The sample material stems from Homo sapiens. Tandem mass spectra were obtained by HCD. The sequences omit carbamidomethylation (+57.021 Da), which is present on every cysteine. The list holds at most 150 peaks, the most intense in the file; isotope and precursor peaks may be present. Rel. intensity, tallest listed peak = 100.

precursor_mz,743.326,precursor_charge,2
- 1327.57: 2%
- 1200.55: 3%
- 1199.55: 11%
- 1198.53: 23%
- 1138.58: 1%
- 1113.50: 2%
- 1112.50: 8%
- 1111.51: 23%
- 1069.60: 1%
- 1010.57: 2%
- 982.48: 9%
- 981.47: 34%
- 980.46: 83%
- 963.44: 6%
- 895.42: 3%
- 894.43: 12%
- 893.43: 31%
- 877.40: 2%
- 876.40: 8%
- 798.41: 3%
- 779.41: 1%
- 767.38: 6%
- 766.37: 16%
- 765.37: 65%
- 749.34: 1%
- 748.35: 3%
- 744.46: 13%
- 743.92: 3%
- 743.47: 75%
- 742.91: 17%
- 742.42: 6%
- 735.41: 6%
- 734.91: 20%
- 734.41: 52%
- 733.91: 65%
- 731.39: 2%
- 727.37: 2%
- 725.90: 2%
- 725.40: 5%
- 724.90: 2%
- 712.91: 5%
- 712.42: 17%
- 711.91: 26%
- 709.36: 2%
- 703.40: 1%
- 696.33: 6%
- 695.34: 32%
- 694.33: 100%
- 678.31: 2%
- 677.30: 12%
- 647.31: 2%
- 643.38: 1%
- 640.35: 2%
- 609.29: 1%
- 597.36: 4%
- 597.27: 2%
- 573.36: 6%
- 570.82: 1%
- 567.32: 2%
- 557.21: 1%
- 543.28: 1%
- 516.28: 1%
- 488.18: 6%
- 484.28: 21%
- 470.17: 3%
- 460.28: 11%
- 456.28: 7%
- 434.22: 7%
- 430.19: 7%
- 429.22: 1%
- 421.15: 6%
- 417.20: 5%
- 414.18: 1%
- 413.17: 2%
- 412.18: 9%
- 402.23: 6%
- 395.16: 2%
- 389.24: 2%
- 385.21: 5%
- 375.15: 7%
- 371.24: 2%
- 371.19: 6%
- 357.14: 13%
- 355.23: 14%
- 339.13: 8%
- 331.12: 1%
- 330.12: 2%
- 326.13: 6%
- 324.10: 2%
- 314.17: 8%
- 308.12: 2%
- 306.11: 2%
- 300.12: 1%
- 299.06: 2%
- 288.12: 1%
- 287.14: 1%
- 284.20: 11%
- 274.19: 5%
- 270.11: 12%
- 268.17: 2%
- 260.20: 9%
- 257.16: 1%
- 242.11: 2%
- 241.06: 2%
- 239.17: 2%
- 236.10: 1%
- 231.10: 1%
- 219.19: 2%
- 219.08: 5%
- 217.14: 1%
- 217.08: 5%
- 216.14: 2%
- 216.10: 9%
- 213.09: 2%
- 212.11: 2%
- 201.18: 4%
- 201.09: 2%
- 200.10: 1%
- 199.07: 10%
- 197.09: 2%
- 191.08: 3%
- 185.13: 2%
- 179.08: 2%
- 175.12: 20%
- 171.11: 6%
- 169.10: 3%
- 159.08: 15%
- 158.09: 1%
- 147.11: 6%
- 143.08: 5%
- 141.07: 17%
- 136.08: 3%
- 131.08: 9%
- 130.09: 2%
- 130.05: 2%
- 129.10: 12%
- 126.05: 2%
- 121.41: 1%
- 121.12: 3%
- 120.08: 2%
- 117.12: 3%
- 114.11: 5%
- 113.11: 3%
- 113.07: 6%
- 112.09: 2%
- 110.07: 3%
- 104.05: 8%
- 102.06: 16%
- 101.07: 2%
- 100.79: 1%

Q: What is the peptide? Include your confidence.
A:
1) GTESMSQAPYCVR [99%]

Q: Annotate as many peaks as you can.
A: y1 = 175.12 | y2 = 274.19 | y3 = 434.22 | y4 = 597.27 | y5 = 694.33 | y6 = 765.37 | y7 = 893.43 | y8 = 980.46 | y9 = 1111.51 | y10 = 1198.53 | y11 = 1327.57 | b2 = 159.08 | b3 = 288.12 | b4 = 375.15 | y1-NH3 = 158.09 | y2-NH3 = 257.16 | y3-NH3 = 417.20 | y5-NH3 = 677.30 | y6-NH3 = 748.35 | y7-NH3 = 876.40 | y8-NH3 = 963.44 | b2-H2O = 141.07 | b3-H2O = 270.11 | b4-H2O = 357.14 | b5-H2O = 488.18 | a2 = 131.08 | int AP = 169.10 | int SM-CO = 191.08 | int ES-H2O = 199.07 | int QA = 200.10 | int TE-H2O = 213.09 | int SQ = 216.10 | int ES = 217.08 | int SM = 219.08 | int TE = 231.10 | int SQA = 287.14 | int SMS = 306.11 | int YC = 324.10 | int PYC = 421.15 | imm Q = 101.07 | imm E = 102.06 | imm M = 104.05 | imm R-NH3 = 112.09 | imm Y = 136.08 | y5-NH3+i = 678.31 | y5+i = 695.34 | y5+2i = 696.33 | y6+i = 766.37 | y6+2i = 767.38 | y7+i = 894.43 | y8+i = 981.47 | y8+2i = 982.48 | y9+i = 1112.50 | y9+2i = 1113.50

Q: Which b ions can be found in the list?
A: b2, b3 and b4.

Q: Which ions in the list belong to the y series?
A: y1, y2, y3, y4, y5, y6, y7, y8, y9, y10 and y11.